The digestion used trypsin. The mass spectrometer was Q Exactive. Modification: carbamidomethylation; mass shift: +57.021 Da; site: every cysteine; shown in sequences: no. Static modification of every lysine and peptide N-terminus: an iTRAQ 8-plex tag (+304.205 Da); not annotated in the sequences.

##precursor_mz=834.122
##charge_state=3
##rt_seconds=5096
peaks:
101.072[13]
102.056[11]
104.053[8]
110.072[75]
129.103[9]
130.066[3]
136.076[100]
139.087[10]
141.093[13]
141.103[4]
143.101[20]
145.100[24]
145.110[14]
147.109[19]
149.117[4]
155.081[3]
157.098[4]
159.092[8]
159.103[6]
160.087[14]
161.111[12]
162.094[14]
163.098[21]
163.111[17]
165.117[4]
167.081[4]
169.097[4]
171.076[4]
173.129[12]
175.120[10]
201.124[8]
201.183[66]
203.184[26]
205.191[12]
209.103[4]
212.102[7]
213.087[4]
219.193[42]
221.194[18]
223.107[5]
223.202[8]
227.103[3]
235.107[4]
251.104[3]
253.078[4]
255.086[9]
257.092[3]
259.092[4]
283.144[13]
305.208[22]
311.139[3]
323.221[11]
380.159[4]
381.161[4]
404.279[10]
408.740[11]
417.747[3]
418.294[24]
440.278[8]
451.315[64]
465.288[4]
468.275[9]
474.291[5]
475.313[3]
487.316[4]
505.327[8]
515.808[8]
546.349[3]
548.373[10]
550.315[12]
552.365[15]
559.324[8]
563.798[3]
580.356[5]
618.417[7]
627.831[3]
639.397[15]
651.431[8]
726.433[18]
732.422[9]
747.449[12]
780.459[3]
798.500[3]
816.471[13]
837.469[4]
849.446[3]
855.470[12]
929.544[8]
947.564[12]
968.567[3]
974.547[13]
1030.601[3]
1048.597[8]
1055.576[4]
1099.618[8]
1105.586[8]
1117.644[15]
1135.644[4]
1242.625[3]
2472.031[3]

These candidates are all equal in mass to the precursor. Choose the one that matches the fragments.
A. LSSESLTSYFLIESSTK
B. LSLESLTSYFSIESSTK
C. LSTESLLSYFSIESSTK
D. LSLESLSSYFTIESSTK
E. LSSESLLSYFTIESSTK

Choice B, LSLESLTSYFSIESSTK.

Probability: 99%
Ion assignments:
immonium Y 136.076
y1 451.315
b1 418.294
y4 726.433
y3 639.397
b8-H2O 1117.644
y2 552.365
b5-H2O 816.471
b6 947.564
y5 855.470
b4 747.449
immonium E 102.056
b2 505.327
b6-H2O 929.544
b3 618.417
y7 1055.576
y5-H2O 837.469
b2-H2O 487.316
b8 1135.644
y6 968.567
b7-H2O 1030.601